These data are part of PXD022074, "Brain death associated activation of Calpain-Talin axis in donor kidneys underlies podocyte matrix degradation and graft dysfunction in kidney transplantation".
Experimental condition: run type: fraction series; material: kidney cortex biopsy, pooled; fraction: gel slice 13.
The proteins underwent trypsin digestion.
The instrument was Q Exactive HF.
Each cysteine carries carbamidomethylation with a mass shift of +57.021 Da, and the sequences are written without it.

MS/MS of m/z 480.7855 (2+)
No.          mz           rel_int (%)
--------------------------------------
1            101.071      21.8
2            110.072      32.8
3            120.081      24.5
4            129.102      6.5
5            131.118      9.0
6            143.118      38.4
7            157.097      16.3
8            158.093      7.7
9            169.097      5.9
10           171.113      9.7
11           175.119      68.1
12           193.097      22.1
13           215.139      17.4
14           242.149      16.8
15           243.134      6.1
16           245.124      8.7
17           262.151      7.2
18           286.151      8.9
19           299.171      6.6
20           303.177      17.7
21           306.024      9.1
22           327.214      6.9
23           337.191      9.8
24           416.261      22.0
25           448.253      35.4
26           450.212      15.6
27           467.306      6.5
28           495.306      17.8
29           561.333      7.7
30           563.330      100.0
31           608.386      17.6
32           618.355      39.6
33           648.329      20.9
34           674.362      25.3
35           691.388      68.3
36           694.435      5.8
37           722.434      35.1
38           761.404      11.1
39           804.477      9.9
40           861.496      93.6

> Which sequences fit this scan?
1. VGLQFLQR [firm]

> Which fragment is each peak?
563.33 (y4+) | 861.50 (y7+) | 691.39 (y5+) | 175.12 (y1+) | 143.12 (internal GL-CO) | 674.36 (y5-NH3+) | 120.08 (Imm-F) | 416.26 (y3+) | 101.07 (Imm-Q) | 303.18 (y2+) | 242.15 (internal LQ) | 157.10 (b2+) | 804.48 (y6+) | 171.11 (internal GL) | 286.15 (y2-NH3+) | 158.09 (y1-NH3+) | 299.17 (internal GLQ) | 129.10 (a2+)

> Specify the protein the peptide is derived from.
Sterol 26-hydroxylase, mitochondrial (CYP27A1, Q02318), residues 522 to 529.

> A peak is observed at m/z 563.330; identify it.
At m/z 563.330 the ion is y4+, which denotes the last 4 residues (FLQR), charge 1+.